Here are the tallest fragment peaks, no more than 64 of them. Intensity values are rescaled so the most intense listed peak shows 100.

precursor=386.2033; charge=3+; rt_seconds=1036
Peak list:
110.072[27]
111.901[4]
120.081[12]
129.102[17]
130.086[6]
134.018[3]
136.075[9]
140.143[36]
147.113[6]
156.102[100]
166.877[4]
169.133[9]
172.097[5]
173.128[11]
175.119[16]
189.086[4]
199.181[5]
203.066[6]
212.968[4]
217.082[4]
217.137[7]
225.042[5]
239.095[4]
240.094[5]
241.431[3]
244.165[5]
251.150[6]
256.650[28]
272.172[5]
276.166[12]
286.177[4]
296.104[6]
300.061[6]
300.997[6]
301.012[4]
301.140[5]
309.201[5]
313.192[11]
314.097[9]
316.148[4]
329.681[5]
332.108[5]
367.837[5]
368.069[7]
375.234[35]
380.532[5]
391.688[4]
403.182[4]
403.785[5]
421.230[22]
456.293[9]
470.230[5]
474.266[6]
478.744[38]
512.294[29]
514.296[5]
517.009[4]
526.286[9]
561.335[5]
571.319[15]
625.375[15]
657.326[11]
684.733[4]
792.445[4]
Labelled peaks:
- 478.74: y8(2+)
- 375.23: y3
- 512.29: y4
- 256.65: y4(2+)
- 110.07: imm. H
- 421.23: y7(2+)
- 175.12: y1
- 625.38: y5
- 276.17: y2
- 173.13: a1
- 313.19: y5(2+)
- 314.10: int(DSE-H2O)
- 332.11: int(DSE)
- 380.53: precursor-NH3(3+)
- 470.23: y8-NH3(2+)
- 316.15: b2
- 403.18: b3
- 391.69: b6(2+)
Best candidate: K[Lactyl]DSELHVTR
Reliability: highly likely
Other contenders: n/a
Elemental formula: C48H81N15O18 | Monoisotopic mass: 1155.5884 Da | Precursor mass error: -0.3 ppm | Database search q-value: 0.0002 | Residues the ladder does not order: none

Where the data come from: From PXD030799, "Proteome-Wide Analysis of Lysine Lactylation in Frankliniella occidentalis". The sample analysed here came from Frankliniella sp. BIOUG14947-G11. The proteins had been digested by trypsin. Acquired on Q Exactive HF with HCD.